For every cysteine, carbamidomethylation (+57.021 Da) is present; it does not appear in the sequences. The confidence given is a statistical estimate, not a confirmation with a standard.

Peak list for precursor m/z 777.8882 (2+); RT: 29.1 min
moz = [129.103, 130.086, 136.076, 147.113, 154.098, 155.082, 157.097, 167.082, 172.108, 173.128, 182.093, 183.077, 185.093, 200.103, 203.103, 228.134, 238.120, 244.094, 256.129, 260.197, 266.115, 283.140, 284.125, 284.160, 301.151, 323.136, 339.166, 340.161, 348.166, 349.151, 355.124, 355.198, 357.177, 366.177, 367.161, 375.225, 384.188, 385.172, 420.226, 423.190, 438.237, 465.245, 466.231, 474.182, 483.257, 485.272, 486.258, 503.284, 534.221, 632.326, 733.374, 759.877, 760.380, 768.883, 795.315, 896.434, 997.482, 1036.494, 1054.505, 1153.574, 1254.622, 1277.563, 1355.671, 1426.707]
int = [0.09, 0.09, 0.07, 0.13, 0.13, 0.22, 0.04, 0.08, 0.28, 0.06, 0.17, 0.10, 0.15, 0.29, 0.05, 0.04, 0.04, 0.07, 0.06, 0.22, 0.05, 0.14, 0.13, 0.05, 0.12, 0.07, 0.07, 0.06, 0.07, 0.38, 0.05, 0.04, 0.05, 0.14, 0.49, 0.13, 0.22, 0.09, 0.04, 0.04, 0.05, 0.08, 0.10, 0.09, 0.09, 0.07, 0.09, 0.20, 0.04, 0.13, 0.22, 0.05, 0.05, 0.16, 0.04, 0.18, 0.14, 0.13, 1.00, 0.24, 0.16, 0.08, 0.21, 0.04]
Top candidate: QATTVGTYTEQDLK, 99%
Modified residues: none; Calculated mass: 1553.7573 Da; Bonds covered: 13 of 13; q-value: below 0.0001; Order not fixed by the main ion series: none
Fragment ions: {"y1 +K": 147.113, "y2 +L": 260.197, "y3 +D": 375.225, "y4 +Q": 503.284, "y5 +E": 632.326, "y6 +T": 733.374, "y7 +Y": 896.434, "y8 +T": 997.482, "y9 +G": 1054.505, "y10 +V": 1153.574, "y11 +T": 1254.622, "y12 +T": 1355.671, "y13 +A": 1426.707, "b2 +QA": 200.103, "b3 +T": 301.151, "y1-H2O": 129.103, "y1-NH3": 130.086, "y4-H2O": 485.272, "y4-NH3": 486.258, "y9-H2O": 1036.494, "b2-H2O": 182.093, "b2-NH3": 183.077, "b3-H2O": 283.140, "b3-NH3": 284.125, "b4-H2O": 384.188, "b4-NH3": 385.172, "b5-H2O": 483.257, "b12-H2O": 1277.563, "a2": 172.108, "precursor-H2O 2+": 768.883, "VG internal": 157.097, "TT-H2O internal": 185.093, "TT internal": 203.103, "QD internal": 244.094, "QDL internal": 357.177, "GTYT internal": 423.190, "TEQD internal": 474.182, "Imm-Y": 136.076}

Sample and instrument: Apparently 1 µg total protein injected on a Q Exactive with a 12 cm column at room temperature; acetic acid may have been used in extraction. Proteins were digested with trypsin. Peptide fragmentation: HCD.